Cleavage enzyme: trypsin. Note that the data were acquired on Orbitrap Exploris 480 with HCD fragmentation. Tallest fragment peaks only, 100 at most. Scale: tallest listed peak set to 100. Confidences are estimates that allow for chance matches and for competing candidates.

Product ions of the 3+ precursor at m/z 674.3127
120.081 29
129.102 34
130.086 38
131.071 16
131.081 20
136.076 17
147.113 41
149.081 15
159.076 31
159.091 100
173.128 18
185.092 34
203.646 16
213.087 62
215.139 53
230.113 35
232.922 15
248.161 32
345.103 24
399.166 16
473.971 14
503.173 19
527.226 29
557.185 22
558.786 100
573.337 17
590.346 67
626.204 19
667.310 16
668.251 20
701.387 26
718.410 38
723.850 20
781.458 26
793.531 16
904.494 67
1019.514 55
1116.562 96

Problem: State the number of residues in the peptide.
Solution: Its length is 18 residues.

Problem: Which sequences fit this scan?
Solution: {"GTDNDAMSLPDWQTQLTK": 0.99}

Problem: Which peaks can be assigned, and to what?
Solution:
ion	m/z
y1-H2O	129.10
y1-NH3	130.09
a2	131.08
y1	147.11
b2	159.08
imm(W)	159.09
int PD-CO	185.09
int PD	213.09
int LT	215.14
int QT	230.11
y2	248.16
int DND	345.10
int PDW	399.17
b5	503.17
int PDWQ	527.23
b6-NH3	557.19
y9++	558.79
y5	590.35
y6-NH3	701.39
y6	718.41
y7	904.49
y8	1019.51
y9	1116.56

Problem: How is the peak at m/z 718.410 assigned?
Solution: Ion y6 is the peak at m/z 718.410: the last 6 residues (QTQLTK), charge 1+.

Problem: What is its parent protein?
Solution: Uncharacterized protein (AXG93_3218s1090, A0A176WH35), residues 785 to 802 (not unique: other genes encoding it, 1).

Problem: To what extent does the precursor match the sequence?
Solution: Compared with the calculated m/z (674.3142), the error amounts to -2.2 ppm.